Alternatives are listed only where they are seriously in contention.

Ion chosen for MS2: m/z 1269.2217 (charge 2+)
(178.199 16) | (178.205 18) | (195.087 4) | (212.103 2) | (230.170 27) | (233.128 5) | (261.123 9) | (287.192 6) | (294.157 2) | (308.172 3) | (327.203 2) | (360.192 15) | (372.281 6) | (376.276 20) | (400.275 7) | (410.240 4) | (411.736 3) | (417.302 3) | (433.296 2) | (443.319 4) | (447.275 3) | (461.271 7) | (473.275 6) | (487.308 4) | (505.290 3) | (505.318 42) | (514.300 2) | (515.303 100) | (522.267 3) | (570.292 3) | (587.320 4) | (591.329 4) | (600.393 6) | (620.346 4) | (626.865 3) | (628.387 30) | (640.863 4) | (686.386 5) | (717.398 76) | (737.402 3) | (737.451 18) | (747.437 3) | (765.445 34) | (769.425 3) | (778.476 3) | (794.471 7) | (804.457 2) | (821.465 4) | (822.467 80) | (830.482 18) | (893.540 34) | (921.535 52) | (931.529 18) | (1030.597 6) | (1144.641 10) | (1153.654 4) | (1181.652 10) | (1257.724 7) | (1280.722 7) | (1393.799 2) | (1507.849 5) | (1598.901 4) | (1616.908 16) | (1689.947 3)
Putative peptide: [TMT6plex]-GIDIHGVPYVINVTLPDEK[TMT6plex] (prob. 0.99)
Modified residues: a TMT 6/10/11-plex tag on the N-terminus and a TMT 6/10/11-plex tag on K19 | Formula: C111[13C]8H191N25[15N]2O33 | Precursor error: -0.7 ppm | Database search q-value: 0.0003 | Source protein: ATP-dependent RNA helicase DDX1 (Ddx1, Q91VR5) | Position in protein: 578-596 | Precursor neutral mass: 2536.429 Da
Fragment matches:
int. HG 195.087
intact tag 230.170
int. PY-CO 233.128
int. PY 261.123
b1 287.192
int. HGV 294.157
int. IHG 308.172
int. VIN 327.203
int. VPY 360.192
a2 372.281
y1 376.276
b2 400.275
int. PYVI 473.275
a3 487.308
y2 505.318
b3 515.303
int. PYVIN 587.320
b9++ 591.329
a4 600.393
y3 620.346
b4 628.387
b10++ 640.863
int. PYVINV 686.386
y4 717.398
a5 737.451
b5-H2O 747.437
b5 765.445
a6 794.471
b6-H2O 804.457
b6 822.467
y5 830.482
a7 893.540
b7 921.535
y6 931.529
y7 1030.597
y8 1144.641
a9 1153.654
b9 1181.652
y9 1257.724
b10 1280.722
b11 1393.799
b12 1507.849
y12-H2O 1598.901
y12 1616.908
b14-H2O 1689.947

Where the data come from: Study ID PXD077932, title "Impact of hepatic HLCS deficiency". The sample material stems from Mus musculus. enzyme=trypsin. Which instrument and fragmentation? Orbitrap Fusion Lumos and HCD.